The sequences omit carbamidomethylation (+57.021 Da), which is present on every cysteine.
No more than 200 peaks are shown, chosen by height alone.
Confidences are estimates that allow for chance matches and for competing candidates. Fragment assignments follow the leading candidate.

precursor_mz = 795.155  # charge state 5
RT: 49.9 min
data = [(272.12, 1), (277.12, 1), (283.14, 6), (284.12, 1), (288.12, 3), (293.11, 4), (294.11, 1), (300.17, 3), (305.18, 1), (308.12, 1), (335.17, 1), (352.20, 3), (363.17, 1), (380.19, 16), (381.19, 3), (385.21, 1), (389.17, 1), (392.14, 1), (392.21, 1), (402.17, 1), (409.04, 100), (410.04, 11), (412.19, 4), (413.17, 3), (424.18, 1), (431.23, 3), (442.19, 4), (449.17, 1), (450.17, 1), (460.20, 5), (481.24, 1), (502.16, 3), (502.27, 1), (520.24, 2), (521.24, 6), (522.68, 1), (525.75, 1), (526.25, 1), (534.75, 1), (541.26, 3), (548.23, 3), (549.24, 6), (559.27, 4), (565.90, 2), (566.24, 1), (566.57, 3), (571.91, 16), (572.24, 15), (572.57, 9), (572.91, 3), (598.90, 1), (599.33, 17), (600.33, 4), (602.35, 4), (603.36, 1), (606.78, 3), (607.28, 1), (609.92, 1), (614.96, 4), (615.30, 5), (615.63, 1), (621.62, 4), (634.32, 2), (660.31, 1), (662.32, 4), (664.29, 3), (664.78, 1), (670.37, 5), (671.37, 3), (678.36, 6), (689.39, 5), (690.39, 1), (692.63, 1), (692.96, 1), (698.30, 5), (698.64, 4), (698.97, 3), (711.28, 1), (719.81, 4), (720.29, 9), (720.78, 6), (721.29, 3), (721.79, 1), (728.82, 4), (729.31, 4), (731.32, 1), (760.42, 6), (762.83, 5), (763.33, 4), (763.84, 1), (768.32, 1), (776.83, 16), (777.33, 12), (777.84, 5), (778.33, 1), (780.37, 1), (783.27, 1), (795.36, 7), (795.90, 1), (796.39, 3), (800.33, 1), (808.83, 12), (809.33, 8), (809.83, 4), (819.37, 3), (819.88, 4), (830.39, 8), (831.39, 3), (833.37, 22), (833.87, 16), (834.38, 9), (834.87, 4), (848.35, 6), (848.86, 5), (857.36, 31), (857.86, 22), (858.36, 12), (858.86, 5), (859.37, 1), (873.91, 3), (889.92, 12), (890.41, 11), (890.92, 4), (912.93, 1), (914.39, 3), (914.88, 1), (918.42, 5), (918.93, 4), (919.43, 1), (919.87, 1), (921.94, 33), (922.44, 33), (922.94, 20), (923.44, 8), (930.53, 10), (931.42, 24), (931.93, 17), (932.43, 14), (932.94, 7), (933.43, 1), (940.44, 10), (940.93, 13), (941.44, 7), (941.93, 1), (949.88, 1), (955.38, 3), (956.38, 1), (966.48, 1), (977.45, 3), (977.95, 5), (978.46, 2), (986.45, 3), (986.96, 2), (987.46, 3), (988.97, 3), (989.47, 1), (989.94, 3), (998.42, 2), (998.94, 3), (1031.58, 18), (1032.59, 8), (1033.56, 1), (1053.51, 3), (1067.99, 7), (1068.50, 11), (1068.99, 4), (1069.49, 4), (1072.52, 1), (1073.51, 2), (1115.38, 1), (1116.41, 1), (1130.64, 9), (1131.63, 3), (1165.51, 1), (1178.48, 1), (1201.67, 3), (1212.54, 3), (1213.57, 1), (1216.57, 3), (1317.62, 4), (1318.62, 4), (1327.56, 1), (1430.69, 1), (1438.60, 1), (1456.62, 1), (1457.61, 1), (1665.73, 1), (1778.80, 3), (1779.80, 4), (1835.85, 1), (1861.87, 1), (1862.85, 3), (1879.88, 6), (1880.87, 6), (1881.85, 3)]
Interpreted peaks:
- 431.23: y4
- 502.27: y5
- 599.33: y6
- 300.17: y6++
- 670.37: y7
- 830.39: y8
- 931.42: y9
- 1068.50: y10
- 534.75: y10++
- 1212.54: y12
- 606.78: y12++
- 1327.56: y13
- 664.29: y13++
- 1456.62: y14
- 728.82: y14++
- 808.83: y15++
- 857.36: y16++
- 571.91: y16+++
- 914.39: y17++
- 609.92: y17+++
- 949.88: y18++
- 998.42: y19++
- 698.30: y20+++
- 308.12: b3
- 1178.48: b10
- 720.29: b12++
- 776.83: b13++
- 1665.73: b14
- 833.37: b14++
- 1778.80: b15
- 889.92: b15++
- 1879.88: b16
- 940.44: b16++
- 988.97: b17++
- 525.75: y10-H2O++
- 526.25: y10-NH3++
- 1438.60: y14-H2O
- 719.81: y14-H2O++
- 800.33: y15-NH3++
- 848.35: y16-H2O++
- 711.28: b12-H2O++
- 768.32: b13-NH3++
- 1861.87: b16-H2O
- 1862.85: b16-NH3
- 283.14: int. PAN
- 380.19: int. PPAN
- 449.17: int. FADD
- 502.16: int. PCED
- 572.24: y16+++ M+1
- 572.57: y16+++ M+2
- 572.91: y16+++ M+3
- 600.33: y6 M+1
- 607.28: y12++ M+1
- 698.64: y20+++ M+1
- 698.97: y20+++ M+2
- 720.78: b12++ M+1
- 721.29: b12++ M+2
- 721.79: b12++ M+3
- 729.31: y14++ M+1
- 777.33: b13++ M+1
- 777.84: b13++ M+2
- 809.33: y15++ M+1
- 809.83: y15++ M+2
- 831.39: y8 M+1
- 833.87: b14++ M+1
- 834.38: b14++ M+2
- 848.86: y16-H2O++ M+1
- 857.86: y16++ M+1
- 858.36: y16++ M+2
- 858.86: y16++ M+3
- 890.41: b15++ M+1
- 890.92: b15++ M+2
- 914.88: y17++ M+1
- 932.43: y9 M+1
- 933.43: y9 M+2
- 940.93: b16++ M+1
- 941.44: b16++ M+2
- 989.47: b17++ M+1
- 1069.49: y10 M+1
- 1779.80: b15 M+1
- 1880.87: b16 M+1
Top hit: SGYEFADDRHTCILITPPANPCEDGSHTCAPAGQAR (confidence 99%)
Modified residues: only the fixed ones | Calculated monoisotopic mass: 3970.7421 Da | Backbone bonds with an ion: 22 of 35 | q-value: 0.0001 | Source protein: Nidogen-2 (NID2, Q14112) | Residues: 831-866 | Precursor neutral mass: 3970.739 Da | Order not shown by the fragments: S1-Y3, E4-H10, T11-C12, G25-S26, G33-R36
Further peaks fit a co-eluting peptide: TADTAVTGLASPLSTGK (2+, m/z 795.42): b3 288.12, y3 305.18, b4 389.17, b5 460.20, b6 559.27, y6 602.35, y7 689.39, y8 760.42, y10 930.53, y11 1031.58, y12 1130.64

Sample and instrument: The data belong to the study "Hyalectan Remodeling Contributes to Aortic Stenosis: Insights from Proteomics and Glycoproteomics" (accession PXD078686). Taxon: Homo sapiens. Protease: trypsin. Mass spectrometer Q Exactive HF, fragmentation HCD.